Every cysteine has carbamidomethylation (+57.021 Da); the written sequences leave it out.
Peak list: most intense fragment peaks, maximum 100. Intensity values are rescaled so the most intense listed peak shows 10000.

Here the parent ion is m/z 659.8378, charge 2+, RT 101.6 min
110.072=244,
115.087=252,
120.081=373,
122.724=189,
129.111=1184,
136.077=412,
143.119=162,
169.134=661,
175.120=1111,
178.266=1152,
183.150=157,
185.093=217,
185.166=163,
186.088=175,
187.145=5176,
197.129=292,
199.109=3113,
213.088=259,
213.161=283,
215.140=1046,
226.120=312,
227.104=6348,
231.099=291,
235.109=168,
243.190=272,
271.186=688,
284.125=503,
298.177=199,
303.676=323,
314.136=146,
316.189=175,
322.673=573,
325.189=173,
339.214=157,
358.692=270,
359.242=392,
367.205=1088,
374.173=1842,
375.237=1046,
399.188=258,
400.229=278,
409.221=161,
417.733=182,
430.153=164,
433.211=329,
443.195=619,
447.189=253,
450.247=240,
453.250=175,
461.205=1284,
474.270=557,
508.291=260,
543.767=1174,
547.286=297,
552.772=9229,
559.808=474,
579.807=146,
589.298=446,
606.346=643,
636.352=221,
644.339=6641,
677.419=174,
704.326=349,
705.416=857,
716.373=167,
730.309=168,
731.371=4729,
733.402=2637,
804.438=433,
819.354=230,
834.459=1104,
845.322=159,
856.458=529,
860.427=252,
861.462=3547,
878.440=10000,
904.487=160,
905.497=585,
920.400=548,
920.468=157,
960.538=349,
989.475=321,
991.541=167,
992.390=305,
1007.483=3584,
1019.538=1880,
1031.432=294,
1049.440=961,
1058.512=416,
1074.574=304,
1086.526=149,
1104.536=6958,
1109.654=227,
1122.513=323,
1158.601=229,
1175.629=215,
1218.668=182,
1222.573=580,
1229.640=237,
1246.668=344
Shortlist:
- TLPEFSPGDTVR | 0.99
Modified residues: none
Theoretical neutral mass: 1317.6565 Da
Precursor error: +3.5 ppm
Bonds covered: 8 of 11
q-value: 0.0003
Species: Rhizobium etli
Order not shown by the fragments: T1-L2, G8-D9, T10-V11
Labelled peaks:
120.081  immonium F
175.120  y1+
185.093  internal SP
187.145  a2+
197.129  b2-H2O+
199.109  internal PE-CO
215.140  b2+
227.104  internal PE
235.109  internal FS
322.673  y6++
374.173  internal PEF
375.237  y3+
461.205  internal PEFS
543.767  y10-H2O++
547.286  y5+
552.772  y10++
644.339  y6+
731.371  y7+
860.427  y8-H2O+
878.440  y8+
989.475  y9-H2O+
1007.483  y9+
1086.526  y10-H2O+
1104.536  y10+

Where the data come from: In terms of species, the sample is from Rhizobium etli CFN 42. Sample conditions: strain: CFN42; material: bacteroids from root nodules; setting: symbiosis with Phaseolus vulgaris; time: 18 days post-inoculation. Proteolysis: trypsin. Setup: LTQ, HCD.